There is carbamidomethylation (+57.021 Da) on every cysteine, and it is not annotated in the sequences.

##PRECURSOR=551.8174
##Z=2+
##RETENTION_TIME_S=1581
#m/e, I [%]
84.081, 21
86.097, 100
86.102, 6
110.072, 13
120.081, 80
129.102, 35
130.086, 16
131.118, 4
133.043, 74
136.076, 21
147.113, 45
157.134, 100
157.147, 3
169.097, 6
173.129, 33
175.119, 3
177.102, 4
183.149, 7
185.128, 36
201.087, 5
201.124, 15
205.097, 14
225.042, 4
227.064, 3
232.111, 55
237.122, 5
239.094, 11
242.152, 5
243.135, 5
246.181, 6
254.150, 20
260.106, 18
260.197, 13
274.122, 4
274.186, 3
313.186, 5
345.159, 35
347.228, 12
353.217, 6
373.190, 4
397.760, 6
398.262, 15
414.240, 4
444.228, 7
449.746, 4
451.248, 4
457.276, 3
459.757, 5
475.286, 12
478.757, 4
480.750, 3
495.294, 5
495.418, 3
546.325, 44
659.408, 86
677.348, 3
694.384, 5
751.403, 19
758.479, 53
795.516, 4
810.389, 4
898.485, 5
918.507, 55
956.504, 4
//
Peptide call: ALCVLAQTVK, very strong
Modifications: only the fixed ones
Elemental formula: C48H87N13O14S
Taxon: Homo sapiens
Observed mass: 1101.620 Da
Order not fixed by the main ion series: A1-L2
Fragment annotation: 157.134 a2, 86.097 L/I immonium, 659.408 y6, 133.043 C(cam) immonium, 232.111 int. CV-CO, 918.507 y8, 758.479 y7, 147.113 y1, 546.325 y5, 185.128 b2, 129.102 y1-H2O, 345.159 b3, 173.129 int. TV-CO, 84.081 K-NH3 immonium, 260.106 int. CV, 130.086 y1-NH3, 201.124 int. TV, 475.286 y4, 347.228 y3, 444.228 b4, 246.181 y2, 459.757 y8^2, 313.186 int. LAQ, 373.190 int. LCV, 274.122 int. LC, 451.248 y8-NH3^2, 457.276 y4-H2O

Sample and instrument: Organism: Homo sapiens. Sample conditions: run type: fraction series; strain: Hep3B; material: cells; health: hepatocellular carcinoma; method: Q Exactive, data-dependent LC-MS/MS; fraction: fraction 18. Fragmentation type: HCD.